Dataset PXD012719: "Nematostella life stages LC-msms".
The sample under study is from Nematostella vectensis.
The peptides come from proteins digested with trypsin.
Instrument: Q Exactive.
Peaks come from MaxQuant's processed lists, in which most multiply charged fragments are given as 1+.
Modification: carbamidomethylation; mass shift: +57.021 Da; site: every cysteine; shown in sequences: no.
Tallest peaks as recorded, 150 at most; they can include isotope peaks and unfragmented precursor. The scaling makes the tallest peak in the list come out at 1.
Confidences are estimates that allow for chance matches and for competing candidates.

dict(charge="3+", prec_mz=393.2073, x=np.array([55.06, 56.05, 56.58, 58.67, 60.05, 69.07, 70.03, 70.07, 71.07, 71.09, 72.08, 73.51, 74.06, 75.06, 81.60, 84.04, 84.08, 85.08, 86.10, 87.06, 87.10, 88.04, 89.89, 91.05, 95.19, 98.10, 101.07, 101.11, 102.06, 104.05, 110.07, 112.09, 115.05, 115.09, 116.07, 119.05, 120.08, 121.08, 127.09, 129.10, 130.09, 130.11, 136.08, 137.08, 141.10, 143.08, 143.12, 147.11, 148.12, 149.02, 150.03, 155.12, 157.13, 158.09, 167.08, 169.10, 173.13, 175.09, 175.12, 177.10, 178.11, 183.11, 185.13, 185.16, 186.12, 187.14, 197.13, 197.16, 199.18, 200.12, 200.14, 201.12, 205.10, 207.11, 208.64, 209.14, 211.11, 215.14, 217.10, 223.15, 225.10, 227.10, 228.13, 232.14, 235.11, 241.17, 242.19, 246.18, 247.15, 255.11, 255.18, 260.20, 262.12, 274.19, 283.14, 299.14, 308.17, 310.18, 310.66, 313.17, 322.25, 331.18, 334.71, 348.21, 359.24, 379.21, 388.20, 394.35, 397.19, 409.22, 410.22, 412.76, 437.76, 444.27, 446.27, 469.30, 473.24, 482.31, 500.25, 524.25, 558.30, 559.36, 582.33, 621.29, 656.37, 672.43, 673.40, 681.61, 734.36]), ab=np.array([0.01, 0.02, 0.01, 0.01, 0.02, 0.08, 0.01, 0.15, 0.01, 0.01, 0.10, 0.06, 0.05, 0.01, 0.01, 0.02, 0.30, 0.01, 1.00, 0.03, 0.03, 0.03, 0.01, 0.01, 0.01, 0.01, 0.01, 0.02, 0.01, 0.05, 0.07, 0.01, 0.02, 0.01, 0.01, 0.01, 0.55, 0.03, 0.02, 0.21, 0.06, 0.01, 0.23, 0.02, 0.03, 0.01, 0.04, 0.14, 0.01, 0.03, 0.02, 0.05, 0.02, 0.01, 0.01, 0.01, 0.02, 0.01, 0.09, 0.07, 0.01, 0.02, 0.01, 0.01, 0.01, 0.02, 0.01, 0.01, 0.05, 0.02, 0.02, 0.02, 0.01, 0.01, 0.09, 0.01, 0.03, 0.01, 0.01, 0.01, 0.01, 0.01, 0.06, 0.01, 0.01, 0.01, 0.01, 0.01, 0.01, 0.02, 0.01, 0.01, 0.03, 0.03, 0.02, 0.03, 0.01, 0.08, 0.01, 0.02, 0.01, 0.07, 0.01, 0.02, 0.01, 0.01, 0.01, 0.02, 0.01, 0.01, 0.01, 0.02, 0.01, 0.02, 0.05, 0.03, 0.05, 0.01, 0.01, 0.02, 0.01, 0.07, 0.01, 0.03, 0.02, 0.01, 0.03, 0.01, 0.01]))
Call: KMAIGGFYYK, probability 98%
PTMs: none | Precursor error: -0.1 ppm | Bond coverage: 6 of 9 | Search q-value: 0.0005
Annotated peaks: 74.06 -> y1^2+; 84.08 -> imm(K-NH3); 85.08 -> imm(K-NH3) iso1; 86.10 -> imm(L/I); 87.06 -> internal GG-CO; 87.10 -> imm(L/I) iso1; 101.11 -> a1; 104.05 -> imm(M); 115.05 -> internal GG; 120.08 -> imm(F); 121.08 -> imm(F) iso1; 129.10 -> y1-H2O; 130.09 -> y1-NH3; 130.11 -> y1-H2O iso1; 136.08 -> imm(Y); 137.08 -> imm(Y) iso1; 147.11 -> y1; 148.12 -> y1 iso1; 157.13 -> internal AI-CO; 177.10 -> internal GF-CO; 178.11 -> internal GF-CO iso1; 185.13 -> internal AI; 205.10 -> internal GF; 228.13 -> internal IGG; 262.12 -> internal GGF; 310.18 -> y2; 310.66 -> y4^2+; 313.17 -> b3-H2O; 331.18 -> b3; 444.27 -> b4; 473.24 -> y3; 558.30 -> b6; 734.36 -> y6